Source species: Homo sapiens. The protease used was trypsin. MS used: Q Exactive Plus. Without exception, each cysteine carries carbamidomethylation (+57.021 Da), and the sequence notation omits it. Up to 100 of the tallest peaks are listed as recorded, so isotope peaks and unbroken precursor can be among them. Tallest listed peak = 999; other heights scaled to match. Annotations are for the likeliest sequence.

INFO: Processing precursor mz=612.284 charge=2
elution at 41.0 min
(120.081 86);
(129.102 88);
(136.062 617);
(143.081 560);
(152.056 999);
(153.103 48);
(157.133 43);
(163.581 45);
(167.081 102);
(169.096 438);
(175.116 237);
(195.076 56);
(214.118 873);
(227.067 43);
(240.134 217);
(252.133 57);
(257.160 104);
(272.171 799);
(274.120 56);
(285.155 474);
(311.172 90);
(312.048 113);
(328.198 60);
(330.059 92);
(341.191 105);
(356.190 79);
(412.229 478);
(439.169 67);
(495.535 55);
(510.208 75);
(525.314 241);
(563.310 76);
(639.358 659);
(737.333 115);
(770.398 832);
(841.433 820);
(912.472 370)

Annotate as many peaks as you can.
175.12	y1
272.17	y2
439.17	y3
510.21	y4
737.33	y6
143.08	b2
214.12	b3
285.16	b4
356.19	b5
341.19	y3-H3PO4
412.23	y4-H3PO4
525.31	y5-H3PO4
639.36	y6-H3PO4
770.40	y7-H3PO4
841.43	y8-H3PO4
912.47	y9-H3PO4
257.16	a4
328.20	a5
274.12	AAM internal

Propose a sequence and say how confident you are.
{"AAAAAMNLAS(+79.97)PR": "very strong"}

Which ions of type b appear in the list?
b2, b3, b4 and b5.